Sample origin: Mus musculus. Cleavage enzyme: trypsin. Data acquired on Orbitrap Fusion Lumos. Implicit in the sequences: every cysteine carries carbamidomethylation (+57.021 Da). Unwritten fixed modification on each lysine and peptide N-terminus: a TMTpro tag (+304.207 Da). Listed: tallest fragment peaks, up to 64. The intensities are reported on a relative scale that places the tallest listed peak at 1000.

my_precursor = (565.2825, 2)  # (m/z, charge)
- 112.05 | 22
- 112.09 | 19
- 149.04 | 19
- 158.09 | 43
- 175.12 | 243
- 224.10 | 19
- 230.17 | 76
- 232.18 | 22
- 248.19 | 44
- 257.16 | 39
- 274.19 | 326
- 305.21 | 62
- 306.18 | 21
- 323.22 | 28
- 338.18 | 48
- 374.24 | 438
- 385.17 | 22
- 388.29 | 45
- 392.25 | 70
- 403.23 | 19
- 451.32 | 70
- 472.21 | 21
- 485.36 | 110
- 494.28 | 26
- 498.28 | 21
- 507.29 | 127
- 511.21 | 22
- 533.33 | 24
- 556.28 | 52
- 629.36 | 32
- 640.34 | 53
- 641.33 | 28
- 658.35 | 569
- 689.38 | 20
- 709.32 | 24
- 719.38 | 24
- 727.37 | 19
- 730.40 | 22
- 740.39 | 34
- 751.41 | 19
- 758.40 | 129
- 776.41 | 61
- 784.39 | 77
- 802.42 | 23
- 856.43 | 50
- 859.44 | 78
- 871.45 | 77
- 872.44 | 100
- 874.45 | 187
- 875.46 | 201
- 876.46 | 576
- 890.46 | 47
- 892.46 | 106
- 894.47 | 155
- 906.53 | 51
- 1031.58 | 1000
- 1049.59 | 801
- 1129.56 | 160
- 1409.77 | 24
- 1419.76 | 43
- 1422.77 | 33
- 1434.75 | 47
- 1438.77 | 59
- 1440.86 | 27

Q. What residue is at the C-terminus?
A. Arginine, symbol R.

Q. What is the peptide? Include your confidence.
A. S[Phospho]PGTEVR
Probability: 0.99
Could also be: -

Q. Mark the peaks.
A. 175.12 -> y1, 274.19 -> y2, 403.23 -> y3, 658.35 -> y6, 472.21 -> b1, 158.09 -> y1-NH3, 257.16 -> y2-NH3, 640.34 -> y6-H2O, 641.33 -> y6-NH3, 629.36 -> b4-H3PO4, 709.32 -> b4-H2O, 758.40 -> b5-H3PO4, 556.28 -> precursor-H2O++, 1129.56 -> precursor, 385.17 -> int. PGTE, 112.09 -> imm(R-NH3), 305.21 -> cleaved tag

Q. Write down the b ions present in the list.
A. b1.

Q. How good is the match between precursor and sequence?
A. The m/z should be 565.2823 in theory, so the error is +0.3 ppm.